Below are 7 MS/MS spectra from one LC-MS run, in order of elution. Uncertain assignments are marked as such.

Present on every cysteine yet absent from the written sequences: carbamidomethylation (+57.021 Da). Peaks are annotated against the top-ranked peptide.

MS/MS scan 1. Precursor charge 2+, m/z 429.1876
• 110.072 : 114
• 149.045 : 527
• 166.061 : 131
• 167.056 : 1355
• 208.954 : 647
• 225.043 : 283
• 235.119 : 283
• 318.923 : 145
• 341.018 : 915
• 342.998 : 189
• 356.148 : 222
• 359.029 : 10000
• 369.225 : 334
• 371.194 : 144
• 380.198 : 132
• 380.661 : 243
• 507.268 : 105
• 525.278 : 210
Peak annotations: 369.225 = y3+ +PPR | 380.661 = y6++ +HS[+79.9663]S | 235.119 = b2+ +PH | 525.278 = y5-H3PO4+ | 380.198 = p-H3PO4++ | 110.072 = immonium H
Hits: {"PHS[+79.9663]SPPR": "35%", "PHSS[+79.9663]PPR": "35%"}
Localization is not certain.

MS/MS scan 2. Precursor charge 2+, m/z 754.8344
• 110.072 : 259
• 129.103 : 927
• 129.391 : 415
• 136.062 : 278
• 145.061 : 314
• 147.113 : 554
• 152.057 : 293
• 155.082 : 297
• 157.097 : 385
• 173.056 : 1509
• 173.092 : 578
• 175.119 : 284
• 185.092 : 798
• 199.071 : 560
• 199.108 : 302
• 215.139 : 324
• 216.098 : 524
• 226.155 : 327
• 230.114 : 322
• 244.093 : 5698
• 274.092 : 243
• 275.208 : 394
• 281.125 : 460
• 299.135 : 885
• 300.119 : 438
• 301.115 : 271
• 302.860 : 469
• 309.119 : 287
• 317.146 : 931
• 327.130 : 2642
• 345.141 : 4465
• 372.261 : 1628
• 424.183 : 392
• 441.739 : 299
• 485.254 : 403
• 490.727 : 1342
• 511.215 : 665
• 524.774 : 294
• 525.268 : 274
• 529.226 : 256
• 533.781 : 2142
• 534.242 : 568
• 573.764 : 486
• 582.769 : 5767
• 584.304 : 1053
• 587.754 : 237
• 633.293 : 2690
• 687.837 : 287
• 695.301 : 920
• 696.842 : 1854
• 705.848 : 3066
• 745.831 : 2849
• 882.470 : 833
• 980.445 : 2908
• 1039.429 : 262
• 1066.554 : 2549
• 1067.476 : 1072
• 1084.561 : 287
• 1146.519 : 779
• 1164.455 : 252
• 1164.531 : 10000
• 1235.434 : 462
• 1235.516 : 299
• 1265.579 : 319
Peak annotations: 147.113 = y1+ +K | 275.208 = y2+ +K | 372.261 = y3+ +P | 980.445 = y8+ | 490.727 = y8++ | 1067.476 = y9+ +S | 534.242 = y9++ | 1164.531 = y10+ +P | 582.769 = y10++ | 1265.579 = y11+ +T | 633.293 = y11++ | 173.056 = b2+ +DG | 244.093 = b3+ +A | 345.141 = b4+ +T | 529.226 = b6+ +PS | 129.103 = y1-H2O+ | 882.470 = y8-H3PO4+ | 441.739 = y8-H3PO4++ | 485.254 = y9-H3PO4++ | 1066.554 = y10-H3PO4+ | 1146.519 = y10-H2O+ | 533.781 = y10-H3PO4++ | 573.764 = y10-H2O++ | 584.304 = y11-H3PO4++ | 327.130 = b4-H2O+ | 424.183 = b5-H2O+ | 511.215 = b6-H2O+ | 695.301 = b8-H2O+ | 1039.429 = b11-H3PO4+ | 145.061 = a2+ | 216.098 = a3+ | 317.146 = a4+ | 705.848 = p-H3PO4++ | 745.831 = p-H2O++ | 155.082 = internal AT-H2O | 157.097 = internal PS-CO | 173.092 = internal AT | 185.092 = internal PS | 199.108 = internal TP | 226.155 = internal PK | 230.114 = internal GAT | 281.125 = internal PSN-H2O | 299.135 = internal PSN
Hits: {"DGATPSPSNET[+79.9663]PKK": "70%", "DGATPSPS[+79.9663]NETPKK": "25%"}
Localization is not certain.
Species: Homo sapiens

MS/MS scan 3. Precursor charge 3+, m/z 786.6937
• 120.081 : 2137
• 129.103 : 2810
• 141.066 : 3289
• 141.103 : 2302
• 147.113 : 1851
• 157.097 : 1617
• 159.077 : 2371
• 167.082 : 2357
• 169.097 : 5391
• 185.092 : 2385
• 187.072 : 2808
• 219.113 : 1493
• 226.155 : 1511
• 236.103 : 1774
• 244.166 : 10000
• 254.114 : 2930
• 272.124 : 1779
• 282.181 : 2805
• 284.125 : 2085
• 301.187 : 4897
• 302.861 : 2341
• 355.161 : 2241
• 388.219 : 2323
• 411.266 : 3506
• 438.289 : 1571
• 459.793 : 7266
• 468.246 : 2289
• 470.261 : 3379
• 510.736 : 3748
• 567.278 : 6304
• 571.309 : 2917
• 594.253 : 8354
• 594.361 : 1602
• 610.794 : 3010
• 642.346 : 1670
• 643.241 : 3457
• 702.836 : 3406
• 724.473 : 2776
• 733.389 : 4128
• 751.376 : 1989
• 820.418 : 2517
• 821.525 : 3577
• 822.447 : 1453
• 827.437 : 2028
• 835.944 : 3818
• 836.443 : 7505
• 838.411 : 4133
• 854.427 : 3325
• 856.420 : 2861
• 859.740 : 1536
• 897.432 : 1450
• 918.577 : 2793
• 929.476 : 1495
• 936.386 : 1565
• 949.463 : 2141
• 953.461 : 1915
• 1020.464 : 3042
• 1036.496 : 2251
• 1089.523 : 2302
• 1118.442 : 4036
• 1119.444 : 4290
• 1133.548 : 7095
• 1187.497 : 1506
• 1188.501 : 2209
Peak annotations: 147.113 = y1+ +K | 301.187 = y3+ +PG | 388.219 = y4+ +S | 733.389 = y7+ +PTF | 820.418 = y8+ +S | 949.463 = y9+ +E | 1036.496 = y10+ +S | 1133.548 = y11+ +P | 567.278 = y11++ | 610.794 = y12++ +S | 702.836 = y14++ +PS | 219.113 = b2+ +FA | 129.103 = y1-H2O+ | 856.420 = b9-H3PO4+ | 936.386 = b9-H2O+ | 254.114 = internal SPS-H2O | 272.124 = internal SPS | 120.081 = immonium F
Hits: {"FASSS[+79.9663]PPLSPSSPSESPTFSPGK": "55%", "FASS[+79.9663]SPPLSPSSPSESPTFSPGK": "15%", "FASSSPPLS[+79.9663]PSSPSESPTFSPGK": "10%", "FAS[+79.9663]SSPPLSPSSPSESPTFSPGK": "10%"}
Localization is not certain.
Species: Homo sapiens

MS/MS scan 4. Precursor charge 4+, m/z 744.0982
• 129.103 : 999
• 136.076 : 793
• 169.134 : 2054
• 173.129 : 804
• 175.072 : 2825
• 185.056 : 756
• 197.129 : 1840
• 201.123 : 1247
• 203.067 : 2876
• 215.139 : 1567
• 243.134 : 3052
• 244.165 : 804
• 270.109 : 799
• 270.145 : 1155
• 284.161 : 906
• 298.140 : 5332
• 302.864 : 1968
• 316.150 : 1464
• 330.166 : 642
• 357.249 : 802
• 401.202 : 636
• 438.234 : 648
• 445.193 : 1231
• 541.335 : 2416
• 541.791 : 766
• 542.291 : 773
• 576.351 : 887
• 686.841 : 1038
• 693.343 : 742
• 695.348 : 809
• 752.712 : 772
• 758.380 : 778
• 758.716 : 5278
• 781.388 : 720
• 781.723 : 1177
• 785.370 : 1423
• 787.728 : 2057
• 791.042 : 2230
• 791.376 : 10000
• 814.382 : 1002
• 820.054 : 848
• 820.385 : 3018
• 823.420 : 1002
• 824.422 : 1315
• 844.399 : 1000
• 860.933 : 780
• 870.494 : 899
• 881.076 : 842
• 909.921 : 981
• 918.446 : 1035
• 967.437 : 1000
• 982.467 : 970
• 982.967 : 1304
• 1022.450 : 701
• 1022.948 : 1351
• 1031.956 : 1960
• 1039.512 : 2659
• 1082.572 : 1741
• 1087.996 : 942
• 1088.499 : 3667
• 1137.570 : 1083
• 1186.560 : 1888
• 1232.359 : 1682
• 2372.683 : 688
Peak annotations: 357.249 = y3+ +PLK | 541.335 = y5+ +PS | 870.494 = y8+ +SLE | 1082.572 = y10+ +PD | 541.791 = y10++ | 203.067 = b2+ +DS | 316.150 = b3+ +L | 445.193 = b4+ +E | 129.103 = y1-H2O+ | 982.467 = y18-NH3++ | 185.056 = b2-H2O+ | 298.140 = b3-H2O+ | 175.072 = a2+ | 330.166 = internal SLE | 401.202 = internal SLEA | 542.291 = y10++ 13C | 982.967 = y18-NH3++ 13C
Hits: {"DSLEAS[+79.9663]PVLEDNSSHKTPDSLEPSPLK selected as M+1": "35%", "DSLEAS[+79.9663]PVLEDN[+0.9840]SSHKTPDSLEPSPLK": "25%", "DSLEASPVLEDNSSHKT[+79.9663]PDSLEPSPLK selected as M+1": "15%", "DSLEASPVLEDNS[+79.9663]SHKTPDSLEPSPLK selected as M+1": "5%"}
Species: Homo sapiens

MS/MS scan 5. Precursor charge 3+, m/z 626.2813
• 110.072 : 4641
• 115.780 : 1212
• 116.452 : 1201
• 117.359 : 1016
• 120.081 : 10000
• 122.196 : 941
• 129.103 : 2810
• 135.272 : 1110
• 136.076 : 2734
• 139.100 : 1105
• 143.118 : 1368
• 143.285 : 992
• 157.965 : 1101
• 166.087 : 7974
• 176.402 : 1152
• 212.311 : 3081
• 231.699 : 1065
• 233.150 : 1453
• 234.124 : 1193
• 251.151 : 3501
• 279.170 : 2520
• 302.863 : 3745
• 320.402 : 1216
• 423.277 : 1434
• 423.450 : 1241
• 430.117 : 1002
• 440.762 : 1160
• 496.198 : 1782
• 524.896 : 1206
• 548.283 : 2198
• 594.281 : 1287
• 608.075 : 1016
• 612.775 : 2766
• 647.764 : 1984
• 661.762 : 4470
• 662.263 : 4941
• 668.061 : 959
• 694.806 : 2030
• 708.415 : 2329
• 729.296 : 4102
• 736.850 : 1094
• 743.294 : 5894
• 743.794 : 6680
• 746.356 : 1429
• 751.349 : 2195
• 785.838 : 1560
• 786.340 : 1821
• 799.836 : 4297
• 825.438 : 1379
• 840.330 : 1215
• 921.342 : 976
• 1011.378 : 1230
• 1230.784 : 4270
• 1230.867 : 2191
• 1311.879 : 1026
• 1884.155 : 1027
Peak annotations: 166.087 = y1+ +F | 279.170 = y2+ +I | 251.151 = b2+ +LH | 661.762 = b11++ | 743.294 = b12++ +Y | 799.836 = b13++ +L | 548.283 = b5-H3PO4+ | 612.775 = b11-H3PO4++ | 110.072 = immonium H | 120.081 = immonium F | 136.076 = immonium Y | 662.263 = b11++ 13C | 743.794 = b12++ 13C
Hits: {"LHDS[+79.9663]ISEEGHHYLIF": "60%", "LHDSIS[+79.9663]EEGHHYLIF": "40%"}
Localization is not certain.
Species: Homo sapiens

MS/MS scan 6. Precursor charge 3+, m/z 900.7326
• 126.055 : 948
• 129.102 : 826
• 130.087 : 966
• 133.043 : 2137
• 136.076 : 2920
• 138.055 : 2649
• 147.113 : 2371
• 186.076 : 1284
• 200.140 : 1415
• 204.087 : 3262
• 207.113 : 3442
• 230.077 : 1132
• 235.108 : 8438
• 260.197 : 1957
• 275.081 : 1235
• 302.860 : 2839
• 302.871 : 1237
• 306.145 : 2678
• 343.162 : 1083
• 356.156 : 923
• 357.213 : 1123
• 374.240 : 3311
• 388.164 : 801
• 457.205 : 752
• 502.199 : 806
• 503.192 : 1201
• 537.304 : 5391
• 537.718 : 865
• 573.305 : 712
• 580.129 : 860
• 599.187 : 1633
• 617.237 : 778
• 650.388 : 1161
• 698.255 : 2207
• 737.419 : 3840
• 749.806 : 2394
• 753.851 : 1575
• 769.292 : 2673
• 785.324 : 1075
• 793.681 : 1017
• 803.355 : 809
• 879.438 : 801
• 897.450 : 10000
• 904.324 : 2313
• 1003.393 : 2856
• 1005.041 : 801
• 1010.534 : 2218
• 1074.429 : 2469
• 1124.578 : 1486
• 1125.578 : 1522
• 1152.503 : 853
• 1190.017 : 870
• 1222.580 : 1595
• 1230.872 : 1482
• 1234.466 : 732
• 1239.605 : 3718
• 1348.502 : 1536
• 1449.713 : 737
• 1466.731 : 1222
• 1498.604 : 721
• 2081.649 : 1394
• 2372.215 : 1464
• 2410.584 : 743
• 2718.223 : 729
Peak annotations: 147.113 = y1+ +K | 260.197 = y2+ +L | 374.240 = y3+ +N | 537.304 = y4+ +Y | 650.388 = y5+ +I | 737.419 = y6+ +S | 897.450 = y7+ +C | 1010.534 = y8+ +I | 1124.578 = y9+ +N | 1239.605 = y10+ +D | 1466.731 = y13+ +GGL | 235.108 = b2+ +AY | 306.145 = b3+ +A | 904.324 = b8+ | 1003.393 = b9+ +V | 1074.429 = b10+ +A | 1234.466 = b11+ +C | 1348.502 = b13+ +GG | 129.102 = y1-H2O+ | 130.087 = y1-NH3+ | 357.213 = y3-NH3+ | 879.438 = y7-H2O+ | 1222.580 = y10-NH3+ | 1449.713 = y13-NH3+ | 207.113 = a2+ | 230.077 = internal DN | 275.081 = internal CGG | 343.162 = internal LDN | 356.156 = internal PSGN | 388.164 = internal NIC | 503.192 = internal DNIC | 599.187 = internal PSGNY[+79.9663] | 698.255 = internal PSGNY[+79.9663]V | 133.043 = immonium C(cam) | 136.076 = immonium Y | 1125.578 = y9+ 13C
Hits: {"AYAPSGNY[+79.9663]VACGGLDNICSIYNLK": "90%", "AYAPS[+79.9663]GNYVACGGLDNICSIYNLK": "10%"}
Localization is not certain.
Calculated monoisotopic mass: 2699.1761 Da
Residues the ladder does not order: A1-Y2, P4-Y8

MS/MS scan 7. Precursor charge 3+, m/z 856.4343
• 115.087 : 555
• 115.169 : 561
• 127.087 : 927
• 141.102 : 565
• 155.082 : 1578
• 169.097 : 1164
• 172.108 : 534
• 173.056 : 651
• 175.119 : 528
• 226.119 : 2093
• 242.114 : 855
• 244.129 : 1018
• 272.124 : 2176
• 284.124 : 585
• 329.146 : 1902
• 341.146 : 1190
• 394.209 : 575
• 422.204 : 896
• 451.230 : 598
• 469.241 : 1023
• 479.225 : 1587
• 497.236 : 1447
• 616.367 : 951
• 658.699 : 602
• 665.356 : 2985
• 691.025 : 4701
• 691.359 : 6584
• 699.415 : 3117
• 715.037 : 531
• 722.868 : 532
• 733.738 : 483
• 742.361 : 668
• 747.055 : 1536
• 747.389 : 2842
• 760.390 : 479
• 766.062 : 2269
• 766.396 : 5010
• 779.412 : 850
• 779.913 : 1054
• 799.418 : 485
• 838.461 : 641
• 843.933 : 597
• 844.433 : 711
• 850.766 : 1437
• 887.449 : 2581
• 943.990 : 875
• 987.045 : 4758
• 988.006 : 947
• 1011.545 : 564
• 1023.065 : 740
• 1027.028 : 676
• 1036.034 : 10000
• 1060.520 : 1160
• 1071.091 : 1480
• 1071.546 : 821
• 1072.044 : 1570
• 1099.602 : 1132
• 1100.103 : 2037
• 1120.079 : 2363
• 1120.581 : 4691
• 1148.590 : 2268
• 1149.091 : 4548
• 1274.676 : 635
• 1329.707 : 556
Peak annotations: 175.119 = y1+ +R | 699.415 = y6+ | 1060.520 = y9+ +PPS[+79.9663] | 1329.707 = y11+ +LR | 665.356 = y11++ | 722.868 = y12++ +D | 779.412 = y13++ +L | 843.933 = y14++ +E | 887.449 = y15++ +S | 943.990 = y16++ +L | 1036.034 = y18++ +PS | 1071.546 = y19++ +A | 1120.079 = y20++ +P | 1148.590 = y21++ +G | 766.062 = y21+++ | 173.056 = b2+ +N[+0.9840]G | 272.124 = b3+ +V | 329.146 = b4+ +G | 497.236 = b6+ +PA | 616.367 = y11-H3PO4++ | 838.461 = y15-H3PO4++ | 987.045 = y18-H3PO4++ | 1027.028 = y18-H2O++ | 1071.091 = y20-H3PO4++ | 1099.602 = y21-H3PO4++ | 479.225 = b6-H2O+ | 244.129 = a3+ | 469.241 = a6+ | 850.766 = p-NH3+++ | 127.087 = internal GP-CO | 141.102 = internal PA-CO | 155.082 = internal GP | 169.097 = internal PA | 226.119 = internal GPA | 766.396 = y21+++ 13C | 779.913 = y13++ 13C | 844.433 = y14++ 13C | 1072.044 = y19++ 13C | 1100.103 = y21-H3PO4++ 13C | 1120.581 = y20++ 13C | 1149.091 = y21++ 13C
Hits: {"N[+0.9840]GVGPAPSLSELDLRPPS[+79.9663]PINLSR": "90%"}
Calculated monoisotopic mass: 2566.2792 Da
Species: Homo sapiens
Residues the ladder does not order: N1-G2, P7-S8, L14-R15, P16-S18, P19-S23

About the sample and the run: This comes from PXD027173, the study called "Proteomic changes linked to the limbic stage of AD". Sample species: Homo sapiens. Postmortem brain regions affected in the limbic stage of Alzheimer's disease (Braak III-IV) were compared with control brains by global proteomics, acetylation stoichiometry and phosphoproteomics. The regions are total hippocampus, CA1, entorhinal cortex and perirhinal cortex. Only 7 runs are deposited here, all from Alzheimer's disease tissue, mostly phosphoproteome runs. Recorded for this sample: material: brain tissue, entorhinal cortex; clinical group: Alzheimer's disease (Braak stage III-IV); extract: Fe(III)-IMAC phosphopeptide enrichment. Protease for the digest: trypsin. Fragment spectra were generated by HCD and measured on Q Exactive HF.